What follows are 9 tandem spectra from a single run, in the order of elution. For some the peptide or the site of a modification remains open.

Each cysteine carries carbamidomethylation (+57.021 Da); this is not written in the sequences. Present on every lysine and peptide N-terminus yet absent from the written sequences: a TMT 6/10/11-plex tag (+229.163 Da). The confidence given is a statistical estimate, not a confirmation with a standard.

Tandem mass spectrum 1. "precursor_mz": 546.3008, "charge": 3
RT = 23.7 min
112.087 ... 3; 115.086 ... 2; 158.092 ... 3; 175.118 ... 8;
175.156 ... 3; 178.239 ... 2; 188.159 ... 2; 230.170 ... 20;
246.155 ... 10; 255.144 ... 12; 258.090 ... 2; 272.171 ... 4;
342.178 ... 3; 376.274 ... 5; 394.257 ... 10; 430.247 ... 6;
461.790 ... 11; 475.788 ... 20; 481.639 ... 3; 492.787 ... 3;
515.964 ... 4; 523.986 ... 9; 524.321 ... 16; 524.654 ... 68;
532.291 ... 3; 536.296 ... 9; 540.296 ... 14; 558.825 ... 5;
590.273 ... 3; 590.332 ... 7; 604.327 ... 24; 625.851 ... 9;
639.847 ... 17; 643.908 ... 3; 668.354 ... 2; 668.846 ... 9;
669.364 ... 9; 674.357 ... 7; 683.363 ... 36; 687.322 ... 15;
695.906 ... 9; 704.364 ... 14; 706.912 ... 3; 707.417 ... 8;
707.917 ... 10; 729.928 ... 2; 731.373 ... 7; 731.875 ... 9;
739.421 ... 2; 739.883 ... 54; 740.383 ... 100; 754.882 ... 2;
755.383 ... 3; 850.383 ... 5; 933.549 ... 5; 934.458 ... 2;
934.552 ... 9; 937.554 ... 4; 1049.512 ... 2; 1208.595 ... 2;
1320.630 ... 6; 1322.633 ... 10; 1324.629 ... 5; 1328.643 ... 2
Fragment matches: none
Match: unassigned

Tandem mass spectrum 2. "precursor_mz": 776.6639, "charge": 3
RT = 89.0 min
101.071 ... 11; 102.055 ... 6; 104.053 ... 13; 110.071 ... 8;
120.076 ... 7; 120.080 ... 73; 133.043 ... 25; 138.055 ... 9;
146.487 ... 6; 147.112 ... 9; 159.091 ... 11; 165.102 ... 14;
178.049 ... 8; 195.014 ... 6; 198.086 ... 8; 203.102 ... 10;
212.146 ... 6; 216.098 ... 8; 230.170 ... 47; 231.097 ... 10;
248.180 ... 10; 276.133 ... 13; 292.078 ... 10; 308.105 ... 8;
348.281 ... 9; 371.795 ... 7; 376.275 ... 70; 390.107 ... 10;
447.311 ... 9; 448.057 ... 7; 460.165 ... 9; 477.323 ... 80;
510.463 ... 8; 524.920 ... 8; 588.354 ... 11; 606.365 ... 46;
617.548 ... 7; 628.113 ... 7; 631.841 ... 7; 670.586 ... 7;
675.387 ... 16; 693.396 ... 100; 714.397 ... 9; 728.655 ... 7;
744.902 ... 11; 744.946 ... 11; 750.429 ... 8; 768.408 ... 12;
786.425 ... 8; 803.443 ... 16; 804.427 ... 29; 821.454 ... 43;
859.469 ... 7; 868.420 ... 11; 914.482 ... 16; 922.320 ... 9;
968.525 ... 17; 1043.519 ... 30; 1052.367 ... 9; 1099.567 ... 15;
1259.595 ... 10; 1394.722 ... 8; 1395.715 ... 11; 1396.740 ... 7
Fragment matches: none
Match: not identified

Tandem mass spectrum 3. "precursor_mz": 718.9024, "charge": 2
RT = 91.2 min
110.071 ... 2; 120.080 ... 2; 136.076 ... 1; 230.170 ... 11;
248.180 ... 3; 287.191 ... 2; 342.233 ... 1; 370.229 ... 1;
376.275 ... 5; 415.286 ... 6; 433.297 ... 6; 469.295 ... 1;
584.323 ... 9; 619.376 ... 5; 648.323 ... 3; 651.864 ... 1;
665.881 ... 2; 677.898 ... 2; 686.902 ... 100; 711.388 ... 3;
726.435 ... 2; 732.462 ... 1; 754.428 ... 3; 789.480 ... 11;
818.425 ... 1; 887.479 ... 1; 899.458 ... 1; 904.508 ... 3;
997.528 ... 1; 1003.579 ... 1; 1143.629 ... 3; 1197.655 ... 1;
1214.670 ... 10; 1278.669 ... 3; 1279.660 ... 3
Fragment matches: none
Match: no peptide assigned

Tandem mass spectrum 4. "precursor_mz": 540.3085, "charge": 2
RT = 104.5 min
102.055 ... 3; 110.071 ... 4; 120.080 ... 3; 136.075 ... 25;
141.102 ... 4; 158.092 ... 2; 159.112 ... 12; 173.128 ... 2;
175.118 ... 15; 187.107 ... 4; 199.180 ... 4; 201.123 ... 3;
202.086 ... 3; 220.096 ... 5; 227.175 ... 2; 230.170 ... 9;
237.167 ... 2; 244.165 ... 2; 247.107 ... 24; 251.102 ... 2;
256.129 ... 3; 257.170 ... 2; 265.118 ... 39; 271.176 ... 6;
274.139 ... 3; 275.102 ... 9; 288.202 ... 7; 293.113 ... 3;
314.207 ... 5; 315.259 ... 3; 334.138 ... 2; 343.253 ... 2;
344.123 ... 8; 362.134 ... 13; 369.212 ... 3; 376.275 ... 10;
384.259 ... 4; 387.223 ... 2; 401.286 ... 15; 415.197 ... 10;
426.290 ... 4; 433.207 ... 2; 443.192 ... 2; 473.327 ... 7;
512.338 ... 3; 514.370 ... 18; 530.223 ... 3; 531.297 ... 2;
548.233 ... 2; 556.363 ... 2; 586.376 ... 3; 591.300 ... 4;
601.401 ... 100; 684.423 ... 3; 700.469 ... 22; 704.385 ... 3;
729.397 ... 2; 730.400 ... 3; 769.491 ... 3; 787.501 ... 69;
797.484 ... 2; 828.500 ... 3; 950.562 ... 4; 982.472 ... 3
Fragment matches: none
Match: no peptide assigned

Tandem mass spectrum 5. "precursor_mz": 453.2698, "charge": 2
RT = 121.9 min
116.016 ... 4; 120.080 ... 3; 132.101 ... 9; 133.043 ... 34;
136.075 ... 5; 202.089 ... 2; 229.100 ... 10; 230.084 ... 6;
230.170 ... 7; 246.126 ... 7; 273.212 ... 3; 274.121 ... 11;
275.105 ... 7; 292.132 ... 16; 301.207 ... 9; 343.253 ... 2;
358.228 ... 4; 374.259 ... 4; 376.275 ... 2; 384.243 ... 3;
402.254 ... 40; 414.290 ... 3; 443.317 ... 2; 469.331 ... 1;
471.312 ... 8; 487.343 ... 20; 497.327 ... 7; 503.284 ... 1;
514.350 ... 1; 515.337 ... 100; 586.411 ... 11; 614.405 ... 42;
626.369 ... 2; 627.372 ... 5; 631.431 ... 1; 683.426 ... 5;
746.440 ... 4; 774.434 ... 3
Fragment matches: none
Match: no confident match

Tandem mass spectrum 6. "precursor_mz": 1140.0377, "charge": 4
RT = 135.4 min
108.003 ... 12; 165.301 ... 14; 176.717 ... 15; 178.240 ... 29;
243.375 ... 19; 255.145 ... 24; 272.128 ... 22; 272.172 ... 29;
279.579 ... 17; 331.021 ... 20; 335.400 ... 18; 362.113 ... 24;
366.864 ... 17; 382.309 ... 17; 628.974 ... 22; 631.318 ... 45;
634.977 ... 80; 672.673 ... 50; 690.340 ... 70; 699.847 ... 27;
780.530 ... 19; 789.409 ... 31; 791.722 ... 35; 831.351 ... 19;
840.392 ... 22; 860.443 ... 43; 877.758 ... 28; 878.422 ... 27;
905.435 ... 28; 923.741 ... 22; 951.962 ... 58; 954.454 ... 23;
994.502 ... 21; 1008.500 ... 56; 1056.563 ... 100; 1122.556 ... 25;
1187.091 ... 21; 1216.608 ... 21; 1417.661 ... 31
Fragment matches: none
Match: not identified

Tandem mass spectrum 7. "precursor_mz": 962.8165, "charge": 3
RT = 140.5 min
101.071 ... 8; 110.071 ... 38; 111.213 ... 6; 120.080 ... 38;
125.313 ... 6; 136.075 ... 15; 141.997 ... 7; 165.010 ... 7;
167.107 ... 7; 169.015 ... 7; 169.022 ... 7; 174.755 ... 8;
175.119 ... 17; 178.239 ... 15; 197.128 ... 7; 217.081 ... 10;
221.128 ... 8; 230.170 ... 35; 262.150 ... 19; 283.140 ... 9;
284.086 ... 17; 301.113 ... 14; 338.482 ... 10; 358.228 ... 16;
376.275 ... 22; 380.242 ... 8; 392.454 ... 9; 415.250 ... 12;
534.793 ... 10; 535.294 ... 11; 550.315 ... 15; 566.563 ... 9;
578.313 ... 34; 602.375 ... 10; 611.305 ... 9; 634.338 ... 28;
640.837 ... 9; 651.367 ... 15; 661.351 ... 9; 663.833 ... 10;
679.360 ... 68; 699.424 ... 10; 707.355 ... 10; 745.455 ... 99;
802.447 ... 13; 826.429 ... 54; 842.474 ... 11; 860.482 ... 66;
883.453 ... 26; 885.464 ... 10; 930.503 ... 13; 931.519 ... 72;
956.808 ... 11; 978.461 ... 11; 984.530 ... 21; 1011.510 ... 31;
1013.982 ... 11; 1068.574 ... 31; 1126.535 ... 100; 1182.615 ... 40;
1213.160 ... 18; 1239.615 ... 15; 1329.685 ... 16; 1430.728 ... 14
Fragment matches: none
Match: unknown

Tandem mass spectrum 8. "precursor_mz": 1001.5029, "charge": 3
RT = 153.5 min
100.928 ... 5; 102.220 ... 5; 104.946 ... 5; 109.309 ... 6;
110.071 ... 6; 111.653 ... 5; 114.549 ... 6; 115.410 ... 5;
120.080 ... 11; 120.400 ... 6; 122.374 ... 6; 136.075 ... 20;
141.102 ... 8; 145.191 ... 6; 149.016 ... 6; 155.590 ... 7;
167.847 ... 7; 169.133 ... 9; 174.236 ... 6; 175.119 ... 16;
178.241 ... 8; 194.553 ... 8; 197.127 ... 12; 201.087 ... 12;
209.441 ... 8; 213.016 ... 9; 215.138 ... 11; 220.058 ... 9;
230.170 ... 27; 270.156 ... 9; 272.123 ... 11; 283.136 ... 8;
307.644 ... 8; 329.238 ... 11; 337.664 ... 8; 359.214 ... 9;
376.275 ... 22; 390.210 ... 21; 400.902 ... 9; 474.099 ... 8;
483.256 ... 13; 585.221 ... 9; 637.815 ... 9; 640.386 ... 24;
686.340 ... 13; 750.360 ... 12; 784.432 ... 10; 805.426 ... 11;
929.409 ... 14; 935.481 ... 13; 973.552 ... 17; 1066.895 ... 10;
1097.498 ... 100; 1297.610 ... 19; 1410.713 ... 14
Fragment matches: none
Match: unassigned

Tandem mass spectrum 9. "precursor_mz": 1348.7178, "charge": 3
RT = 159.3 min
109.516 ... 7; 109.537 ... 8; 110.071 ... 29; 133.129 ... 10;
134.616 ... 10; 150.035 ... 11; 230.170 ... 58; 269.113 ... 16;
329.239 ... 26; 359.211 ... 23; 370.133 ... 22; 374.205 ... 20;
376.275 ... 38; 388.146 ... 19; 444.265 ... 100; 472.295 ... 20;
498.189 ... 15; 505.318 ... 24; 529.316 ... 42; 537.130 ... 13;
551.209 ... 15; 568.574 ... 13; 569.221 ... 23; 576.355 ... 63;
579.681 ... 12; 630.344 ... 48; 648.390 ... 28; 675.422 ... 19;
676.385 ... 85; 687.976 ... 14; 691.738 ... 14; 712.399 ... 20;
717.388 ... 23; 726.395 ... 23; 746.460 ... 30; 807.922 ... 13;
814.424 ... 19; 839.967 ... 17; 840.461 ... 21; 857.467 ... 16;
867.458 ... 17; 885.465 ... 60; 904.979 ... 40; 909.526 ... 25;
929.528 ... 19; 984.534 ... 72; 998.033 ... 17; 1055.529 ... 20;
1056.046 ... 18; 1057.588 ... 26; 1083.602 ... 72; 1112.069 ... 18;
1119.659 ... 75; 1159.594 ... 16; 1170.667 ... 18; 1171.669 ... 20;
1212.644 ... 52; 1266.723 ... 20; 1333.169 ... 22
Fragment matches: none
Match: none found

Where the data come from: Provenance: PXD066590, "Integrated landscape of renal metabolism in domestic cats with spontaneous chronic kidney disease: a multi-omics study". This one is from Felis catus. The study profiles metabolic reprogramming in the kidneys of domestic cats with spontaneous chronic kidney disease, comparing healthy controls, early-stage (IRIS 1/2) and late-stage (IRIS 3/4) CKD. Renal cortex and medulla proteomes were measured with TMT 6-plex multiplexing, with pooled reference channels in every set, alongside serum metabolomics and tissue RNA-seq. The sample: material: kidney cortex. Digestion protease: trypsin. Which instrument? Orbitrap Fusion Lumos.